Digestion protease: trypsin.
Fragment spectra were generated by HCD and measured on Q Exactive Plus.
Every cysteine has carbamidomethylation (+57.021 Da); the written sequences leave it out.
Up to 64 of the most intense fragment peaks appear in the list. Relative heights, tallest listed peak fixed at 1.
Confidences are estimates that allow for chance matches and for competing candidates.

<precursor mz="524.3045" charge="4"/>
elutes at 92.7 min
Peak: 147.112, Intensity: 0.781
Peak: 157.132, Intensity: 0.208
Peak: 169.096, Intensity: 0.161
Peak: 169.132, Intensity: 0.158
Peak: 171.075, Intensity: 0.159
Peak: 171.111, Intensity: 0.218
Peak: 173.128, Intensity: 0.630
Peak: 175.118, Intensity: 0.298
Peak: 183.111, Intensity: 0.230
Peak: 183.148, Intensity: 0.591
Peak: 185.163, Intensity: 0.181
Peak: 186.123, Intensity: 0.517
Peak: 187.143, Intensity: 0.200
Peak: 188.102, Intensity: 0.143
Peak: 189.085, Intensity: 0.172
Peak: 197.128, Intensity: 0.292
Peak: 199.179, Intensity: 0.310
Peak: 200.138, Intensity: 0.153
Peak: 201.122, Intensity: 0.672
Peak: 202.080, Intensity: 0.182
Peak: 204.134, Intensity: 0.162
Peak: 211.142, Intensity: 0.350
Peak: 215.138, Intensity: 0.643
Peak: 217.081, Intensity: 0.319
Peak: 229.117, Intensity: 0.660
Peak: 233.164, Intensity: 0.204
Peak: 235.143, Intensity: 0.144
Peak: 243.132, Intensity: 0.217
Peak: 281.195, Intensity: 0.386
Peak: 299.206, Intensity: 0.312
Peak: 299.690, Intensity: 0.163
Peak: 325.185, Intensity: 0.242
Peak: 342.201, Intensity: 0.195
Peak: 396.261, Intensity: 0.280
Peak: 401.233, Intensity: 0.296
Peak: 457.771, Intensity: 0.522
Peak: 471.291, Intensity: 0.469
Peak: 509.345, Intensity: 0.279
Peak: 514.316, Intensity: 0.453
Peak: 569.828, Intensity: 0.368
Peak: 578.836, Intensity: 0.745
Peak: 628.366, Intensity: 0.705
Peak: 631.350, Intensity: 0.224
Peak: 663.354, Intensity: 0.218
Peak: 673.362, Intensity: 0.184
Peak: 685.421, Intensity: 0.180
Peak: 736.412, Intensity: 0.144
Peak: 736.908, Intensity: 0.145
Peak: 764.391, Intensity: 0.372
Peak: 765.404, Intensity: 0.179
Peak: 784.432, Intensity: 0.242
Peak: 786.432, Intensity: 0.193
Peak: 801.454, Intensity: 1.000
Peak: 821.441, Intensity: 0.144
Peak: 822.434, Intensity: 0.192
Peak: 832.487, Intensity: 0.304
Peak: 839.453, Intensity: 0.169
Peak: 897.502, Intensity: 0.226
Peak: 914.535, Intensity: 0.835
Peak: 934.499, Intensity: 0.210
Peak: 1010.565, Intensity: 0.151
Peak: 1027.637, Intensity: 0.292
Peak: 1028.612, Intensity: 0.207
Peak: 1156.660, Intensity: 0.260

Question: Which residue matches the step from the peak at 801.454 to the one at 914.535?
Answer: It works out to 113.081, which fits leucine or isoleucine (L/I) (residue mass 113.084).

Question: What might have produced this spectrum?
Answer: GKLPINSEVEILGIREAQK
Match confidence: firm, 99%
Runners-up: none close

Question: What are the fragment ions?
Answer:
y1 147.112
b2-NH3 169.096
int LG 171.111
int LP-CO 183.148
b2 186.123
int SE-CO 189.085
int EV-CO 201.122
int NS 202.080
int LP 211.142
int EI-CO 215.138
int SE 217.081
int EV 229.117
int EI 243.132
b3-H2O 281.195
b3 299.206
int PIN 325.185
int VEI 342.201
b4 396.261
y7^2 401.233
y8^2 457.771
b5 509.345
y9^2 514.316
y10-H2O^2 569.828
y10^2 578.836
y11^2 628.366
y5 631.350
y13^2 736.412
y13^2 13C 736.908
y7-NH3 784.432
y7 801.454
b8-H2O 821.441
b8-NH3 822.434
b8 839.453
y8-NH3 897.502
y8 914.535
y18-NH3^2 1010.565
y9 1027.637
y10 1156.660